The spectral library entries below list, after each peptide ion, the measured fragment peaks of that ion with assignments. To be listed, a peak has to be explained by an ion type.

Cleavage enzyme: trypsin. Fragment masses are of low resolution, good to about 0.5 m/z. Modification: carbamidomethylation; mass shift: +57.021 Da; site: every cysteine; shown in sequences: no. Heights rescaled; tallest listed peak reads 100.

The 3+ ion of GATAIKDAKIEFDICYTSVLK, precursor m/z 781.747
> 1375.73 12 <y11 M+1>
> 1374.71 17 <y11>
> 1245.69 37 <b12 or y10>
> 1099.59 42 <y9 M+1>
> 1098.53 48 <y9>
> 1033.69 10 <b19-H2O(2+)>
> 1022.20 14 <y17(2+)>
> 984.65 28 <y8 M+1>
> 983.54 43 <y8>
> 871.45 33 <y7 M+1>
> 870.49 96 <y7>
> 728.40 30 <b8>
> 711.48 20 <y6 M+1>
> 710.44 33 <y6>
> 657.45 47 <b7>
> 548.51 35 <y5 M+1>
> 547.37 100 <y5>
> 446.45 33 <y4>
> 429.33 7 <y4-NH3>
> 396.39 10 <b5-H2O>
> 283.22 43 <b4-H2O>
> 242.23 10 <y2-H2O>
> 230.19 8 <b3>
Posterior probability: 99%